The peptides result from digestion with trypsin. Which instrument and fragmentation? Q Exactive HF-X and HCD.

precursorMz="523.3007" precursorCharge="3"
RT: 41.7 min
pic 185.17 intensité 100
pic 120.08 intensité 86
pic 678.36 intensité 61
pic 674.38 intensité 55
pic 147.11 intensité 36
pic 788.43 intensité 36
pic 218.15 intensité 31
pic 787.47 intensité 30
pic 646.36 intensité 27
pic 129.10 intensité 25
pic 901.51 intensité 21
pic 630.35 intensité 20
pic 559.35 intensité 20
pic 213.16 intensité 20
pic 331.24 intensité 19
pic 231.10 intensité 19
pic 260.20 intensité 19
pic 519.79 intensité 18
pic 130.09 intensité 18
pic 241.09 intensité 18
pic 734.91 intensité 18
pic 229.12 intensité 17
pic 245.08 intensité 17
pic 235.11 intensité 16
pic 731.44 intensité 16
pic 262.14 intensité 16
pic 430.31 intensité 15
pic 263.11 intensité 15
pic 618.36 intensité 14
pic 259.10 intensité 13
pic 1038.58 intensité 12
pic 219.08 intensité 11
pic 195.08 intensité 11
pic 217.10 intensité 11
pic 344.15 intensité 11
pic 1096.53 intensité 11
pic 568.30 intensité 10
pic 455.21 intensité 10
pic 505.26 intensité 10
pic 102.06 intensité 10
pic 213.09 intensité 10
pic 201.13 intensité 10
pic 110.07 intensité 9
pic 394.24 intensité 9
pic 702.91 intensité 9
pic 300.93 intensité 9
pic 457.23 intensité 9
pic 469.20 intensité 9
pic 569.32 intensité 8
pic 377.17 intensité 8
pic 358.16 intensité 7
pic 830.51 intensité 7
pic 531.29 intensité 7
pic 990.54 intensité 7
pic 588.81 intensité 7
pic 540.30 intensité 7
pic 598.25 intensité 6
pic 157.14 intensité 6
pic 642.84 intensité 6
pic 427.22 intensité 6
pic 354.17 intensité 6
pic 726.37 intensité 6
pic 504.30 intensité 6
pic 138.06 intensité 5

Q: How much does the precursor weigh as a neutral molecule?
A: A neutral mass of 1566.880 Da follows from (m/z − 1.00728) × 3.

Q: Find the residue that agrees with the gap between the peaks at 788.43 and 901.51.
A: Gap of 113.08 observed, consistent with residue mass 113.08 for leucine or isoleucine (L/I).

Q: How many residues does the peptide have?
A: Number of residues: 15.

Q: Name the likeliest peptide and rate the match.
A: VIAM(+15.99)VHLGTPSGEIK
Match confidence: 90%

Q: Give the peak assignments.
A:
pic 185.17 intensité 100 [a2]
pic 120.08 intensité 86 [n/a]
pic 678.36 intensité 61 [y13(2+)]
pic 674.38 intensité 55 [n/a]
pic 147.11 intensité 36 [y1]
pic 788.43 intensité 36 [y8]
pic 218.15 intensité 31 [n/a]
pic 787.47 intensité 30 [n/a]
pic 646.36 intensité 27 [y13-CH4SO(2+)]
pic 129.10 intensité 25 [y1-H2O]
pic 901.51 intensité 21 [y9]
pic 630.35 intensité 20 [y6]
pic 559.35 intensité 20 [n/a]
pic 213.16 intensité 20 [b2]
pic 331.24 intensité 19 [n/a]
pic 231.10 intensité 19 [n/a]
pic 260.20 intensité 19 [y2]
pic 519.79 intensité 18 [y10(2+)]
pic 130.09 intensité 18 [y1-NH3]
pic 241.09 intensité 18 [n/a]
pic 734.91 intensité 18 [y14(2+)]
pic 229.12 intensité 17 [n/a]
pic 245.08 intensité 17 [n/a]
pic 235.11 intensité 16 [n/a]
pic 731.44 intensité 16 [n/a]
pic 262.14 intensité 16 [n/a]
pic 430.31 intensité 15 [n/a]
pic 263.11 intensité 15 [n/a]
pic 618.36 intensité 14 [n/a]
pic 259.10 intensité 13 [n/a]
pic 1038.58 intensité 12 [y10]
pic 219.08 intensité 11 [n/a]
pic 195.08 intensité 11 [n/a]
pic 217.10 intensité 11 [n/a]
pic 344.15 intensité 11 [n/a]
pic 1096.53 intensité 11 [n/a]
pic 568.30 intensité 10 [n/a]
pic 455.21 intensité 10 [AM(+15.99)VH internal]
pic 505.26 intensité 10 [n/a]
pic 102.06 intensité 10 [immonium E]
pic 213.09 intensité 10 [n/a]
pic 201.13 intensité 10 [n/a]
pic 110.07 intensité 9 [immonium H]
pic 394.24 intensité 9 [n/a]
pic 702.91 intensité 9 [y14-CH4SO(2+)]
pic 300.93 intensité 9 [n/a]
pic 457.23 intensité 9 [n/a]
pic 469.20 intensité 9 [n/a]
pic 569.32 intensité 8 [y11(2+)]
pic 377.17 intensité 8 [n/a]
pic 358.16 intensité 7 [n/a]
pic 830.51 intensité 7 [n/a]
pic 531.29 intensité 7 [n/a]
pic 990.54 intensité 7 [n/a]
pic 588.81 intensité 7 [n/a]
pic 540.30 intensité 7 [n/a]
pic 598.25 intensité 6 [n/a]
pic 157.14 intensité 6 [n/a]
pic 642.84 intensité 6 [y12(2+)]
pic 427.22 intensité 6 [n/a]
pic 354.17 intensité 6 [n/a]
pic 726.37 intensité 6 [n/a]
pic 504.30 intensité 6 [n/a]
pic 138.06 intensité 5 [n/a]
Probable second peptide in the scan: EELDEVIAK (2+), giving y2 218.15, b2 259.10, y3 331.24, y4 430.31, y5 559.35, y6 674.38, y7 787.47